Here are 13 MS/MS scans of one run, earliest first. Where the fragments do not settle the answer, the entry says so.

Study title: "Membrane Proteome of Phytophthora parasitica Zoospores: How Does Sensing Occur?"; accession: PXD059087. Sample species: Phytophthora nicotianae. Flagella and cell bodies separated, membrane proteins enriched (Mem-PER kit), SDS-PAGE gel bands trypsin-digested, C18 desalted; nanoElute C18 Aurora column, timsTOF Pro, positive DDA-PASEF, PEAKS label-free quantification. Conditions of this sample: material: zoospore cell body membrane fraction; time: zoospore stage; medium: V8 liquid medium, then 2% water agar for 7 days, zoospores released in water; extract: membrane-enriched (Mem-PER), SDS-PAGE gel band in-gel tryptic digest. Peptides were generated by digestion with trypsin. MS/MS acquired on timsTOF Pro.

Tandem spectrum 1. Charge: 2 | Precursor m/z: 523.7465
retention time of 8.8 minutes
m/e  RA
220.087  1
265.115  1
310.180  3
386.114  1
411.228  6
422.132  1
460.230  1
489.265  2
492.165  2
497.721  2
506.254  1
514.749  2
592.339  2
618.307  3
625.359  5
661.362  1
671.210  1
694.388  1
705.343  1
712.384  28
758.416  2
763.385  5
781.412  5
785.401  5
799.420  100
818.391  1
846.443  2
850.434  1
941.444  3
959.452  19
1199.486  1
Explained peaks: 310.180 -> y(2) +YK; 411.228 -> y(3) +T; 625.359 -> y(5) +TL; 712.384 -> y(6) +S; 799.420 -> y(7) +S; 959.452 -> y(8) +C[Carbamidomethyl]; 422.132 -> b(4); 694.388 -> y(6)-H2O; 781.412 -> y(7)-H2O; 941.444 -> y(8)-H2O; 514.749 -> p-H2O 2+
ID: SC[Carbamidomethyl]SSTLTYK, probability 99%
Formula: C43H71N11O17S | Calculated mass: 1045.4750 Da | Share of listed intensity explained: 83% | Termini: one end was not made by the enzyme

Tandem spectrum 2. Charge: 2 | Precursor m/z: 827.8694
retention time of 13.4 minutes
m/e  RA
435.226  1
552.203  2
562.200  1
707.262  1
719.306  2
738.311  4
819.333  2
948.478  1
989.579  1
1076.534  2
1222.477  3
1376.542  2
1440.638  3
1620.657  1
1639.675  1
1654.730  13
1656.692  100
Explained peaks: 948.478 -> y(8); 1076.534 -> y(10) +GA; 707.262 -> b(7); 1654.730 -> p
ID: NEN[Deamidated]GYGASTTDLQQR, probability 50% / N[Deamidated]ENGYGASTTDLQQR, probability 10%
Same sequence; the site is what is uncertain.

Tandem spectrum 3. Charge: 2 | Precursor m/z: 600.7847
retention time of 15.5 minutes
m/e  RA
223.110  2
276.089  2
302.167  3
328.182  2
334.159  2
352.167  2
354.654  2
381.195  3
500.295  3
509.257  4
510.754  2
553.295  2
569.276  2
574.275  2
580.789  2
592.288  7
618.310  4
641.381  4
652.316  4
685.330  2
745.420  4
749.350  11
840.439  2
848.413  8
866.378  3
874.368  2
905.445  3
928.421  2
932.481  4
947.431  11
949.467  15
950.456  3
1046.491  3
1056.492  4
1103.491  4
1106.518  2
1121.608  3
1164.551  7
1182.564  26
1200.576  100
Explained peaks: 618.310 -> y(5); 749.350 -> y(6) +M; 848.413 -> y(7) +V; 949.467 -> y(8) +T; 223.110 -> a(2)
ID: SYTVMVDQEK as its M+1 isotope, probability 90%
Formula: C51H82N12O19S | Calculated mass: 1198.5540 Da | Share of listed intensity explained: 15%

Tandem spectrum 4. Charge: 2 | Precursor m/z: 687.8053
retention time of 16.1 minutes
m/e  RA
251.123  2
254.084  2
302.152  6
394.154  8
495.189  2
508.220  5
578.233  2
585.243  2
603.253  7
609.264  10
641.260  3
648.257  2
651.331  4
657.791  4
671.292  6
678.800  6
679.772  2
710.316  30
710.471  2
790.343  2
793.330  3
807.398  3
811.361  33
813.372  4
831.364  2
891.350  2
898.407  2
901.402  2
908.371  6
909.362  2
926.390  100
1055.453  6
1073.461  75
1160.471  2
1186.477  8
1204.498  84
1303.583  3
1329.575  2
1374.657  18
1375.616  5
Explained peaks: 508.220 -> y(4); 609.264 -> y(5) +T; 710.316 -> y(6) +T; 811.361 -> y(7) +T; 926.390 -> y(8) +D; 1073.461 -> y(9) +F; 1204.498 -> y(10) +M; 1303.583 -> y(11) +V; 302.152 -> b(3) +AVM; 908.371 -> y(8)-H2O; 909.362 -> y(8)-NH3; 1055.453 -> y(9)-H2O; 1186.477 -> y(10)-H2O; 678.800 -> p-H2O 2+; 495.189 -> MFDT internal
ID: AVMFDTTTNSC[Carbamidomethyl]K, probability 99%
Formula: C56H91N15O21S2 | Calculated mass: 1373.5955 Da | Share of listed intensity explained: 80% | Termini: one end was not made by the enzyme

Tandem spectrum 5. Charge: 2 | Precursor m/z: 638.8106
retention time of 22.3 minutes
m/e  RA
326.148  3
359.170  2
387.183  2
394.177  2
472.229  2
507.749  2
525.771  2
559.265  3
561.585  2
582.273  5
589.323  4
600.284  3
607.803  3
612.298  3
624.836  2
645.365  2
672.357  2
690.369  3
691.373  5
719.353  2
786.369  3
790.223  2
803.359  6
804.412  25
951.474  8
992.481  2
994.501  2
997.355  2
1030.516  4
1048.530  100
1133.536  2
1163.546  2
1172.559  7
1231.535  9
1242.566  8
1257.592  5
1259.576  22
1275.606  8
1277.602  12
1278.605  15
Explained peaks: 589.323 -> y(5); 690.369 -> y(6) +T; 804.412 -> y(7) +N; 951.474 -> y(8) +F; 1048.530 -> y(9) +P; 326.148 -> b(3) +NNP; 672.357 -> y(6)-H2O; 1030.516 -> y(9)-H2O; 359.170 -> NPF internal
ID: NNPFNTVEN[Deamidated]VK, probability 90%
Formula: C55H85N15O20 | Calculated mass: 1275.6095 Da | Share of listed intensity explained: 51%

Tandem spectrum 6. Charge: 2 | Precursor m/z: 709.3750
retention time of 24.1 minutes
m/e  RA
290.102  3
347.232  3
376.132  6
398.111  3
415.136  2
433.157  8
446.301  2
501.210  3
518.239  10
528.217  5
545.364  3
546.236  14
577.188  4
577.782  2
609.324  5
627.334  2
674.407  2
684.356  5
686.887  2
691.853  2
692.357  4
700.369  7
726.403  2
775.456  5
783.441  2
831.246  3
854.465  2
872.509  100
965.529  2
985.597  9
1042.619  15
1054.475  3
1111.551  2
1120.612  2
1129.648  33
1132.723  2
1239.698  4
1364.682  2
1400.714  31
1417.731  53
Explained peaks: 347.232 -> y(3) +TVK; 446.301 -> y(4) +V; 545.364 -> y(5) +V; 674.407 -> y(6) +Q[Deamidated]; 775.456 -> y(7) +T; 872.509 -> y(8) +P; 985.597 -> y(9) +L; 1042.619 -> y(10) +G; 1129.648 -> y(11) +S; 376.132 -> b(3) +C[Carbamidomethyl]QS; 433.157 -> b(4) +G; 546.236 -> b(5) +L; 1239.698 -> y(12)-H2O; 415.136 -> b(4)-H2O; 528.217 -> b(5)-H2O; 1054.475 -> b(10)-NH3; 518.239 -> a(5); 700.369 -> p-H2O 2+; 627.334 -> PTQ[Deamidated]VVT internal
ID: C[Carbamidomethyl]QSGLPTQ[Deamidated]VVTVK, probability 99%
Formula: C60H104N16O21S | Calculated mass: 1416.7283 Da | Share of listed intensity explained: 63%

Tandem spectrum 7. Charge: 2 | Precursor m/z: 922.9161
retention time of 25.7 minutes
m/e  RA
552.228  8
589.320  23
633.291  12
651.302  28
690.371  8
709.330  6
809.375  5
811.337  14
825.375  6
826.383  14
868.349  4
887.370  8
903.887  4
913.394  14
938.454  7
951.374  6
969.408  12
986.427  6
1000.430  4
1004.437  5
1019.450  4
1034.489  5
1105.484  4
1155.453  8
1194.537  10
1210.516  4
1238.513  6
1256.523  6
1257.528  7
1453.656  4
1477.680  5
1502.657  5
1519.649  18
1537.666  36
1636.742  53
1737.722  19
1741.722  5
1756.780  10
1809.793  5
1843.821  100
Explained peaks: 589.320 -> y(6); 690.371 -> y(7) +T; 1034.489 -> y(11); 1194.537 -> y(12) +C[Carbamidomethyl]; 552.228 -> b(5); 651.302 -> b(6) +V; 811.337 -> b(7) +C[Carbamidomethyl]; 868.349 -> b(8) +G; 969.408 -> b(9) +T; 1155.453 -> b(11) +GE; 1256.523 -> b(12) +T; 633.291 -> b(6)-H2O; 951.374 -> b(9)-H2O; 1238.513 -> b(12)-H2O; 1537.666 -> b(15)-H2O; 1636.742 -> b(16)-H2O; 1257.528 -> b(12) 13C
ID: TYTDAVC[Carbamidomethyl]GTGETPTTVTA, probability 90%
Formula: C76H121N19O32S | Calculated mass: 1843.8146 Da | Share of listed intensity explained: 49% | Source protein: Uncharacterized protein (AM587_10004340, A0A0W8CW84) | Termini: one end was not made by the enzyme

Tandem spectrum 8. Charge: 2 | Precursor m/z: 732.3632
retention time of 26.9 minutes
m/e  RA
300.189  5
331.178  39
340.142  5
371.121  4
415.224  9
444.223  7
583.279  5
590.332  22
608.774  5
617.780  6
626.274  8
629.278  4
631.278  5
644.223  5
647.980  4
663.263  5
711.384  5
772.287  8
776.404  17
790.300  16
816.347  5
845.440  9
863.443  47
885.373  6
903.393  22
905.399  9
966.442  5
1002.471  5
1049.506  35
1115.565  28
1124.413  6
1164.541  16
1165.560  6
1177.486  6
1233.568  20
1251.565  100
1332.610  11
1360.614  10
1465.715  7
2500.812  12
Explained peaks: 590.332 -> y(4); 776.404 -> y(5) +W; 863.443 -> y(6) +S; 1049.506 -> y(8) +GE; 1164.541 -> y(9) +D; 1251.565 -> y(10) +S; 626.274 -> y(10) 2+; 300.189 -> b(3) +LVS; 415.224 -> b(4) +D; 1002.471 -> b(9); 331.178 -> y(2)-H2O; 845.440 -> y(6)-H2O; 1233.568 -> y(10)-H2O; 617.780 -> y(10)-NH3 2+; 1332.610 -> y(11)-H2O; 583.279 -> b(6)-H2O; 444.223 -> QLW[Oxidation] internal
ID: LVSDGESWQLW[Oxidation]K, probability 70%

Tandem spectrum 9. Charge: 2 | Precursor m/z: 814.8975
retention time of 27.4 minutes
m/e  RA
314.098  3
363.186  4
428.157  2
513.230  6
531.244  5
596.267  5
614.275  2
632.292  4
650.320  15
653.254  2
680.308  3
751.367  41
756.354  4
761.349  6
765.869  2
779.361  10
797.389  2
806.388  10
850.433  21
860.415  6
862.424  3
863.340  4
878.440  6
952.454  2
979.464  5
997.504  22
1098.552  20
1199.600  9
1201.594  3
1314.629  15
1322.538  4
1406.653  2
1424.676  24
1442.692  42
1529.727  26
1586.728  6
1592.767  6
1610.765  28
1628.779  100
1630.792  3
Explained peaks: 363.186 -> y(3) +ESK; 650.320 -> y(5) +C[Propionamide]L; 751.367 -> y(6) +T; 850.433 -> y(7) +V; 997.504 -> y(8) +F; 1098.552 -> y(9) +T; 1199.600 -> y(10) +T; 1314.629 -> y(11) +D; 1442.692 -> y(12) +Q; 1529.727 -> y(13) +S; 531.244 -> b(5); 632.292 -> b(6) +T; 779.361 -> b(7) +F; 878.440 -> b(8) +V; 979.464 -> b(9) +T; 1424.676 -> y(12)-H2O; 756.354 -> y(13)-H2O 2+; 513.230 -> b(5)-H2O; 614.275 -> b(6)-H2O; 761.349 -> b(7)-H2O; 860.415 -> b(8)-H2O; 806.388 -> p-NH3 2+; 1628.779 -> p
ID: VSQDTTFVTC[Propionamide]LESK, probability 75%

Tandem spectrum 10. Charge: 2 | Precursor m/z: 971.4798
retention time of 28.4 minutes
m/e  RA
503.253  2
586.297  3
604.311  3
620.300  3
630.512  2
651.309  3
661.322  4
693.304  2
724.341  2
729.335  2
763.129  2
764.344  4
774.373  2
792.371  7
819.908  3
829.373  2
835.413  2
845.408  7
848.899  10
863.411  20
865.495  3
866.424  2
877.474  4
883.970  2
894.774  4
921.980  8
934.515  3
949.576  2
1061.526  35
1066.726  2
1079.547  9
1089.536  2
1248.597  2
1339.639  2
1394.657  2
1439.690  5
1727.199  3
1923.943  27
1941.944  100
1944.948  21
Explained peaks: 877.474 -> y(9); 1079.547 -> y(10) +W[Oxidation]; 1439.690 -> y(14); 819.908 -> y(17) 2+ +AGA; 503.253 -> b(6); 604.311 -> b(7) +T; 661.322 -> b(8) +G; 792.371 -> b(9) +M; 863.411 -> b(10) +A; 1061.526 -> y(10)-H2O; 586.297 -> b(7)-H2O; 774.373 -> b(9)-H2O; 845.408 -> b(10)-H2O; 835.413 -> a(10); 1941.944 -> p
ID: VFGAGATGMAW[Oxidation]SAVAVSESK, probability 40%

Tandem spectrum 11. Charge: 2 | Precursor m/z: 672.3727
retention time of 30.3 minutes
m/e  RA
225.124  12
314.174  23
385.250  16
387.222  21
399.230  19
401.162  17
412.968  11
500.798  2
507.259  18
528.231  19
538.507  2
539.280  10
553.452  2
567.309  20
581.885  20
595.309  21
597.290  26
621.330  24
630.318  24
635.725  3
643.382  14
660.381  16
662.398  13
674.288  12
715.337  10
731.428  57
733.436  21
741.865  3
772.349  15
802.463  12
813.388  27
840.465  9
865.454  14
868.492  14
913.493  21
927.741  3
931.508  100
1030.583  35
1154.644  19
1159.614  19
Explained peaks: 660.381 -> y(6); 731.428 -> y(7) +A; 802.463 -> y(8) +A; 931.508 -> y(9) +E; 1030.583 -> y(10) +V; 1159.614 -> y(11) +E; 314.174 -> b(3) +LAE; 813.388 -> b(8); 913.493 -> y(9)-H2O; 595.309 -> b(6)-H2O; 401.162 -> EAAQ[Deamidated] internal
ID: LAEVEAAQ[Deamidated]LALSK, probability 95%
Formula: C59H102N14O21 | Calculated mass: 1342.7344 Da | Share of listed intensity explained: 47%

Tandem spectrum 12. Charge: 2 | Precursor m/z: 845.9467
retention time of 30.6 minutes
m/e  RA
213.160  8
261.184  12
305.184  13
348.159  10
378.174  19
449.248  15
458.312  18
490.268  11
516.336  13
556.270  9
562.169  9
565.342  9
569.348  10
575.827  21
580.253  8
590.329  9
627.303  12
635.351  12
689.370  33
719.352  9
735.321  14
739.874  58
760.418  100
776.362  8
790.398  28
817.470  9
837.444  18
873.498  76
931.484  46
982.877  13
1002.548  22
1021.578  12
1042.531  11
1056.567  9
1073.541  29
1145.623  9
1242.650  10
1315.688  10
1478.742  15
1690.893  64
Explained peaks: 458.312 -> y(4); 760.418 -> y(7) +AC[Propionamide]G; 873.498 -> y(8) +I; 1002.548 -> y(9) +E; 1315.688 -> y(14); 1478.742 -> y(15) +Y; 739.874 -> y(15) 2+; 213.160 -> b(2) +IV; 490.268 -> b(5) +YGG; 689.370 -> b(8) +GAA; 931.484 -> b(10) +EI; 1056.567 -> y(10)-NH3; 837.444 -> p-NH3 2+; 1690.893 -> p
ID: IVYGGGAAEIAC[Propionamide]GIAVR, probability 35%

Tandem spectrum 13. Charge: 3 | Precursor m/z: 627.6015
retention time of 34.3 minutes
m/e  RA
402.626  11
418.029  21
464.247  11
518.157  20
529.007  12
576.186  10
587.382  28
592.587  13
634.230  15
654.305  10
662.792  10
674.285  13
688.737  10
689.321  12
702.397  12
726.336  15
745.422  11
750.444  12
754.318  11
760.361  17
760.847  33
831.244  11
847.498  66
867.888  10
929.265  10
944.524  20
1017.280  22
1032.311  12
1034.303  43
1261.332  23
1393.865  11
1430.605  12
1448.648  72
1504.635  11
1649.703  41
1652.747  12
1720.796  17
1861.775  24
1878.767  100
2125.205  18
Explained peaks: 587.382 -> y(5); 750.444 -> y(6) +Y; 847.498 -> y(7) +P; 1034.303 -> b(10); 944.524 -> y(8)-NH3; 1017.280 -> b(10)-NH3
ID: DDM[Oxidation]AAAFGSNPYVIVEK with a calcium ion in place of two protons (+37.947 Da) (unlocalised), probability 35%